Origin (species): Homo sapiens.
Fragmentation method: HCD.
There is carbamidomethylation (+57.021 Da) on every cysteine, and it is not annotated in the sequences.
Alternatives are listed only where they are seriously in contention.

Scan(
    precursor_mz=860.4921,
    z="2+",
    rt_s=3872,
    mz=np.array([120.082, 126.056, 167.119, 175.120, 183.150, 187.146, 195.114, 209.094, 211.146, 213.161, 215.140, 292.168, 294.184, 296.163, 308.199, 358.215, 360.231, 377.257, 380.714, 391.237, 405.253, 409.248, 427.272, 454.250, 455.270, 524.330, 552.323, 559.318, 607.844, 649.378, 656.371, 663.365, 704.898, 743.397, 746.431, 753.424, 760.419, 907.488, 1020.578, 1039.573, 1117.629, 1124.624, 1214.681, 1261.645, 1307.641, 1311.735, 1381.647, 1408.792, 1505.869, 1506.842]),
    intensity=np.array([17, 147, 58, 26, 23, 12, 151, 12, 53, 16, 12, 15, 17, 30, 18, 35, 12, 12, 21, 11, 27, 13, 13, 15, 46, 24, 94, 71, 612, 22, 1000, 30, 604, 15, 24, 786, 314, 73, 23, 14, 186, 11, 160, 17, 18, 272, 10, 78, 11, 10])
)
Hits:
1. LTPPPPPLFPPPFFR 99%
Chemical formula: C89H126N18O17
Calculated monoisotopic mass: 1718.9548 Da
Protein: Acetylcholinesterase collagenic tail peptide (COLQ, Q9Y215)
Protein's organism: Homo sapiens
Measured neutral mass: 1718.970 Da
Fragment ions: {"immonium F": 120.082, "int. PP-CO": 167.119, "y1": 175.120, "int. PL-CO": 183.150, "a2": 187.146, "int. PP": 195.114, "int. PL": 211.146, "b2": 215.140, "int. PPP": 292.168, "b3-H2O": 294.184, "int. TPP": 296.163, "int. PPL": 308.199, "int. PLF": 358.215, "b4-H2O": 391.237, "int. PPPL": 405.253, "b4": 409.248, "y7(2+)": 454.250, "int. PPLF": 455.270, "int. PPPLF": 552.323, "y9(2+)": 559.318, "y10(2+)": 607.844, "int. PPPPLF": 649.378, "y11(2+)": 656.371, "y5": 663.365, "y12(2+)": 704.898, "y6-NH3": 743.397, "y13(2+)": 753.424, "y6": 760.419, "y7": 907.488, "y8": 1020.578, "y9": 1117.629, "y10": 1214.681, "y11": 1311.735, "y12": 1408.792}